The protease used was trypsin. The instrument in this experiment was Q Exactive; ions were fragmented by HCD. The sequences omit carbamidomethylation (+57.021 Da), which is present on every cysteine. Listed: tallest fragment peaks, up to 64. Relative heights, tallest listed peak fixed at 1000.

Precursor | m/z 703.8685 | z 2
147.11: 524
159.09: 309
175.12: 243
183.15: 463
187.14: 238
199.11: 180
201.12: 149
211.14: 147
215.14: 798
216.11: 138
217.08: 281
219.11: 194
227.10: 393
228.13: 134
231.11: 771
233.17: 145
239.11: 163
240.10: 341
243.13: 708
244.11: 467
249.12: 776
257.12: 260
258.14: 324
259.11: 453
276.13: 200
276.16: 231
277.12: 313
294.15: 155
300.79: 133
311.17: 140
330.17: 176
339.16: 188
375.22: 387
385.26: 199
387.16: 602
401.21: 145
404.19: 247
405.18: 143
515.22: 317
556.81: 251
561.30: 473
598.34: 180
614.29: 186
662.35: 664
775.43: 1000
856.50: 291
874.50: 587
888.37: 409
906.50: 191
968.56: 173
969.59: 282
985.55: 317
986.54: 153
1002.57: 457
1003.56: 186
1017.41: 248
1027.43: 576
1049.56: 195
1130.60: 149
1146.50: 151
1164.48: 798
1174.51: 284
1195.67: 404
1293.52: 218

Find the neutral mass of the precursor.
1405.722 Da [(m/z − 1.00728) × 2].

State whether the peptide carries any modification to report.
None to report.

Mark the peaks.
y1+ (147.11), y2+ (276.16), y3+ (375.22), y4+ (561.30), y5+ (662.35), y6+ (775.43), y7+ (874.50), y8+ (1002.57), y9+ (1130.60), b2+ (277.12), b3+ (405.18), y2-H2O+ (258.14), y7-H2O+ (856.50), y8-NH3+ (985.55), y9-H2O++ (556.81), b2-H2O+ (259.11), b3-H2O+ (387.16), b4-H2O+ (515.22), b5-H2O+ (614.29), a2+ (249.12), int(LT-CO) (187.14), int(LT) (215.14), int(QV) (228.13), int(QQ) (257.12), int(FQ) (276.13), int(FQQ) (404.19), imm(W) (159.09)

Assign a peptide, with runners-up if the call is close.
{"EFQQVLTWVEK": "99%"}